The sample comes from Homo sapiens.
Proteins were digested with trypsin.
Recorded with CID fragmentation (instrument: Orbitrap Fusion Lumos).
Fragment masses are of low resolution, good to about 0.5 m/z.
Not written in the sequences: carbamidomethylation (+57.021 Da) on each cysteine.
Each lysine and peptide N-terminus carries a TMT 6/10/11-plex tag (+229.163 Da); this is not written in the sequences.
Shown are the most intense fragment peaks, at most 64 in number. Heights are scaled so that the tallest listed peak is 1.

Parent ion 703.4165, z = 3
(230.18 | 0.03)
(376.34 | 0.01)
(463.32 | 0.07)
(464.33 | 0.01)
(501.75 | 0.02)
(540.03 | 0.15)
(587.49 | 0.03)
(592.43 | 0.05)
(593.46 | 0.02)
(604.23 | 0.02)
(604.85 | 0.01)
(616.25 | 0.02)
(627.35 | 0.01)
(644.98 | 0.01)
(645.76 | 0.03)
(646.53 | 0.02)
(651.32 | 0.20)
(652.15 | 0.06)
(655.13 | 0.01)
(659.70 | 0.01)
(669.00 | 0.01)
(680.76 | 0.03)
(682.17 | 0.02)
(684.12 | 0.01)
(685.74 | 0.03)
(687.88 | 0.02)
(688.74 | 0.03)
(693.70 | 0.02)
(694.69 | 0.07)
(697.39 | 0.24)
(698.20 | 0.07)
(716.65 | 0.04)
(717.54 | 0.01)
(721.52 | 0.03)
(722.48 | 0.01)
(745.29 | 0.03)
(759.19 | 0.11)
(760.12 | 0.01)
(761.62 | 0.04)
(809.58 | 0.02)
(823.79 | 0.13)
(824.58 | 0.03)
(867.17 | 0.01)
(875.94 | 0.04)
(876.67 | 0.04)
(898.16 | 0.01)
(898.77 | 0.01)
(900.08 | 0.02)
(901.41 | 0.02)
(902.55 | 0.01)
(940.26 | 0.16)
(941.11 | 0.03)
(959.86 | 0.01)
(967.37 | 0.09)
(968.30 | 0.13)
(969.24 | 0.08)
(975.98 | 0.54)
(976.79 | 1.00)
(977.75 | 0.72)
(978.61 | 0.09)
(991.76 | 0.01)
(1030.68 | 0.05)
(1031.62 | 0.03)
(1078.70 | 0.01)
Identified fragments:
463.32 y2
592.43 y3
721.52 y4
1078.70 y5
540.03 y5 2+
761.62 y9 2+
587.49 b1
716.65 b2
1030.68 b5
694.69 b6 2+
759.19 b7 2+
823.79 b8 2+
464.33 y2 isotope
593.46 y3 isotope
717.54 b2 isotope
722.48 y4 isotope
1031.62 b5 isotope
Ranked matches:
* KEGQEKEESK (0.99)
Mods: only the fixed ones
Formula: C80[13C]16H162N18[15N]4O29
Precursor mass error: -0.9 ppm
Intensity explained: 17%
Cleavages seen: 6 of 9
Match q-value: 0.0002
Source protein: 26S proteasome non-ATPase regulatory subunit 7 (PSMD7, P51665)
Protein positions: 288-297
Organism: Homo sapiens
Observed mass: 2107.228 Da